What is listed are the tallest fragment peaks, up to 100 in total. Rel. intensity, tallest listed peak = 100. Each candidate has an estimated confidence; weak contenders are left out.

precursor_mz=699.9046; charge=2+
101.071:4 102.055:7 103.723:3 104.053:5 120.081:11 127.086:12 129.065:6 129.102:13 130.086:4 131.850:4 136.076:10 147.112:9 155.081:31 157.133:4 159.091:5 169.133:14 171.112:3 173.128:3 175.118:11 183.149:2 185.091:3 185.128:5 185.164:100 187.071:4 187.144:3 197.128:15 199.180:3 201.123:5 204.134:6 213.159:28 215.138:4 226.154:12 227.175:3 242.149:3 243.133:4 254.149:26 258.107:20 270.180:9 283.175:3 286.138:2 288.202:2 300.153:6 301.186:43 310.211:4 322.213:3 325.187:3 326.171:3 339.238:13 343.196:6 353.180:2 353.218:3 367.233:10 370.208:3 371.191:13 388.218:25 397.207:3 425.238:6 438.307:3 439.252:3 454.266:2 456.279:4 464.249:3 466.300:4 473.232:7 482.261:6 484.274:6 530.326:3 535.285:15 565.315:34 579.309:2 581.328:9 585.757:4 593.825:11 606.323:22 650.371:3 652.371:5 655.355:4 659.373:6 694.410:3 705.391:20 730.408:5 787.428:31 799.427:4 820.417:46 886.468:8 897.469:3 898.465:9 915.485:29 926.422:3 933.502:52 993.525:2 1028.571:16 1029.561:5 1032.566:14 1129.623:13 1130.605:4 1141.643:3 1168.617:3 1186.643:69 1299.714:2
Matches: {"VIGPVLDVAFSPGK": 0.99}
Monoisotopic mass: 1397.7919 Da
Mass error: +2.0 ppm
Matched intensity: 70%
Bond coverage: 13 of 13
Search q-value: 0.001
Protein: ATP synthase subunit beta, chloroplastic (atpB, P06284)
Taxon: Marchantia polymorpha
Neutral mass: 1397.795 Da
Residues whose order the peaks leave open: none
Peak labels: 120.081 -> F immonium, 127.086 -> int GP-28, 129.102 -> y(1)-18, 130.086 -> y(1)-17, 147.112 -> y(1), 155.081 -> int GP, 169.133 -> int PV-28, 171.112 -> int IG, 185.091 -> int SP, 185.164 -> a(2), 197.128 -> int PV, 204.134 -> y(2), 213.159 -> b(2), 254.149 -> int GPV, 270.180 -> b(3), 283.175 -> y(3)-18, 286.138 -> int DVA, 301.186 -> y(3), 310.211 -> int PVL, 339.238 -> a(4), 367.233 -> b(4), 370.208 -> y(4)-18, 371.191 -> y(4)-17, 388.218 -> y(4), 425.238 -> int PVLD, 438.307 -> a(5), 466.300 -> b(5), 535.285 -> y(5), 565.315 -> y(11)^2, 593.825 -> y(12)^2, 606.323 -> y(6), 650.371 -> y(13)^2, 694.410 -> b(7), 705.391 -> y(7), 820.417 -> y(8), 915.485 -> y(9)-18, 933.502 -> y(9), 1032.566 -> y(10), 1129.623 -> y(11), 1186.643 -> y(12)

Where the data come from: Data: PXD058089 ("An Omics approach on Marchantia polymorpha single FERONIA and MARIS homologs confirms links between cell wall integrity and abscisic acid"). The sample analysed here came from Marchantia polymorpha. The study compares Marchantia polymorpha knock-down mutants of the FERONIA homolog (Mpfer-1) and the MARIS homolog (Mpmri-1) with wild-type Tak-1 and Tak-2 by transcriptomics and proteomics. It asks how these cell wall integrity components regulate defense and abscisic acid responses. Recorded for this sample: run type: fraction series; material: thallus with rhizoids; pooled conditions: Tak-1, Tak-2, Mpfer-1, Mpmri-1; extract: strong cation exchange fractionation; fraction: SCX fraction 7. Enzyme: trypsin. Fragmentation: HCD; instrument: Q Exactive Plus.